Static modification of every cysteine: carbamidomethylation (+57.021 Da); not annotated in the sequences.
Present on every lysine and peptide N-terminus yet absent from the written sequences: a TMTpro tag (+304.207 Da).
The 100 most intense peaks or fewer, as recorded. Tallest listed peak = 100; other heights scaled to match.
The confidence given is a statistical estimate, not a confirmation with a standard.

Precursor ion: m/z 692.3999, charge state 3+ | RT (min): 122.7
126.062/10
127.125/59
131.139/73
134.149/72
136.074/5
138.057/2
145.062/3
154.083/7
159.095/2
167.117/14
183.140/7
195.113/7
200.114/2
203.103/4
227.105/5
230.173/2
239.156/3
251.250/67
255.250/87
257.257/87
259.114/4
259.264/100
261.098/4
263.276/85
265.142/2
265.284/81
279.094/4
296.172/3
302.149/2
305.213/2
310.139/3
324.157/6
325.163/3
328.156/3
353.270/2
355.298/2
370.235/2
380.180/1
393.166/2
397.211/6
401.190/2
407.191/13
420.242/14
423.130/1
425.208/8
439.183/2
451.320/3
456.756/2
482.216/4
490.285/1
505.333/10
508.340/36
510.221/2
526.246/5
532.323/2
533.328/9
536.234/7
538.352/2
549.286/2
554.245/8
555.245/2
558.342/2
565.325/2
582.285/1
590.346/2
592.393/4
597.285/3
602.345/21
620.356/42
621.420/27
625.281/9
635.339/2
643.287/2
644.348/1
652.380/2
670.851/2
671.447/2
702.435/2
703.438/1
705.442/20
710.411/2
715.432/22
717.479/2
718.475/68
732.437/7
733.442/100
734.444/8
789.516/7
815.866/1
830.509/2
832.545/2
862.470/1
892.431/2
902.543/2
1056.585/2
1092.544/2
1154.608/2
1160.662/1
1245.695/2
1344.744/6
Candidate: DISLPPETEAPLGK
ID confidence: very strong
Monoisotopic mass: 2074.1807 Da; Mass error: -1.4 ppm; Backbone bonds with an ion: 11 of 13; Observed mass: 2074.178 Da
What each peak is: 451.320 is y1 | 508.340 is y2 | 621.420 is y3 | 718.475 is y4 | 789.516 is y5 | 1245.695 is y9 | 420.242 is b1 | 533.328 is b2 | 620.356 is b3 | 733.442 is b4 | 830.509 is b5 | 1056.585 is b7 | 602.345 is b3-H2O | 715.432 is b4-H2O | 505.333 is a2 | 705.442 is a4 | 324.157 is int(PPE) | 554.245 is int(PPETE) | 625.281 is int(PPETEA) | 305.213 is cleaved tag | 127.125 is tag reporter | 131.139 is tag reporter | 134.149 is tag reporter | 555.245 is int(PPETE) 13C | 734.444 is b4 13C

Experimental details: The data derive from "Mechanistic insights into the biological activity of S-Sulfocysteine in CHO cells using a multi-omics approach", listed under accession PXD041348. Organism: Cricetulus griseus. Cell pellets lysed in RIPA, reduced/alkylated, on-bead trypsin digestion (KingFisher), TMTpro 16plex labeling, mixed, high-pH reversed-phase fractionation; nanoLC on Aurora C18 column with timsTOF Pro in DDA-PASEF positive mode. Recorded for this sample: run type: fraction series; strain: CHO-K1 GS; material: cells; extract: tryptic peptides, high pH reversed-phase fraction; fraction: fraction 2. Peptides were produced with trypsin as the protease. The mass spectrometer used for acquisition was timsTOF Pro.